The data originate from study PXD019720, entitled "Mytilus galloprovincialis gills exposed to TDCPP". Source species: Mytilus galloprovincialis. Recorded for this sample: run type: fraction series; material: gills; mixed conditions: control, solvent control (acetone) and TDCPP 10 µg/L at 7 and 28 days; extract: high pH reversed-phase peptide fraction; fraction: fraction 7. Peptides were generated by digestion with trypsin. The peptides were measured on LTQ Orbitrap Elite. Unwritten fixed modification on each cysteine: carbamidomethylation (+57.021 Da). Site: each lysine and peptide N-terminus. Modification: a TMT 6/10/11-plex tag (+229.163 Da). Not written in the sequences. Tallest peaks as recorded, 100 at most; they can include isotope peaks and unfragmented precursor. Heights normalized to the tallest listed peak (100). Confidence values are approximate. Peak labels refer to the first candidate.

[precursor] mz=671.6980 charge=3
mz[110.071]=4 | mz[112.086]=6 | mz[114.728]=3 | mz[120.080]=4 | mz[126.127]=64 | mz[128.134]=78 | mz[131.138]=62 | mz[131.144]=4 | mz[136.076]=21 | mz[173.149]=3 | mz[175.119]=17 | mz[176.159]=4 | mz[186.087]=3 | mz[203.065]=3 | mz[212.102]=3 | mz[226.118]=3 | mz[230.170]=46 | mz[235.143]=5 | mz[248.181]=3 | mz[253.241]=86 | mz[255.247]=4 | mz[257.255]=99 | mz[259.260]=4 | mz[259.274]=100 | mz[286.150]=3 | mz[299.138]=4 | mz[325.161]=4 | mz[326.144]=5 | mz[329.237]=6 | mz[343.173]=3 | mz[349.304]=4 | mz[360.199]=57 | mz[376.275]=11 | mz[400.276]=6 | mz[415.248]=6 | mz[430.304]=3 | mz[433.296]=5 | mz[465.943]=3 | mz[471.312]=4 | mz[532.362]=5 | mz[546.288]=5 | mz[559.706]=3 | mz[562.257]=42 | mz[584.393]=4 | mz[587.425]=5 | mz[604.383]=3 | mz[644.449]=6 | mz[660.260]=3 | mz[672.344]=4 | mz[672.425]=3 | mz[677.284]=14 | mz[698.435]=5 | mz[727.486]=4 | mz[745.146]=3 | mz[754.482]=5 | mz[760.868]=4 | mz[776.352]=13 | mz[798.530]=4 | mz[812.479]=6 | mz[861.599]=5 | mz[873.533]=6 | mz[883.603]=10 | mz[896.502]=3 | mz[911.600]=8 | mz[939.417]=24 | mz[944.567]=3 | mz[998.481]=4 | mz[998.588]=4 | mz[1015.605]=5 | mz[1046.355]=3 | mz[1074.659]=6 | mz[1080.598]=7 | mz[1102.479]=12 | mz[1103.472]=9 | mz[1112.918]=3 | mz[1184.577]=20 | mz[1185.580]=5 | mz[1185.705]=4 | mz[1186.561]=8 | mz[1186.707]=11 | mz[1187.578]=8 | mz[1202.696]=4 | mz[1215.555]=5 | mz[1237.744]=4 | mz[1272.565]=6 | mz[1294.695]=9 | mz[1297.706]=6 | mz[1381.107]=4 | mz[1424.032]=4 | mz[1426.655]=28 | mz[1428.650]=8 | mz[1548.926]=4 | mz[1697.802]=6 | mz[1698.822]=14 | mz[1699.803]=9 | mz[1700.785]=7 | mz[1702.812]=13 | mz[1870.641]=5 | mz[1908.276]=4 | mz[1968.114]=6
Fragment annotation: imm(R-NH3) 112.086, reporter 126.127, reporter 128.134, reporter 131.138, reporter 131.144, imm(Y) 136.076, y1 175.119, int. GPG 212.102, whole tag 230.170, y2-NH3 286.150, y3-NH3 343.173, y3 360.199, y5 562.257, b1 587.425, b2 644.449, y6-NH3 660.260, y6 677.284, y7 776.352, b4 798.530, b5 911.600, y8 939.417, b6 1074.659, y9 1102.479, y10 1215.555, b7 1237.744, y13 1426.655
Best candidate: KGPGLYYVDSDGQR
Confidence: confident
Formula: C84[13C]8H143N21[15N]2O27 | Theoretical neutral mass: 2012.0733 Da | Mass error: -0.6 ppm | Cleavages seen: 10 of 13 | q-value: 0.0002 | Precursor neutral mass: 2012.072 Da
Probably mixed in: VAAINNVGK (2+, m/z 672.42): y1 376.275, b2 400.276, y2 433.296, b3 471.312, y3 532.362, b4 584.393, b5 698.435, b6 812.479, y6 873.533, y7 944.567, y8 1015.605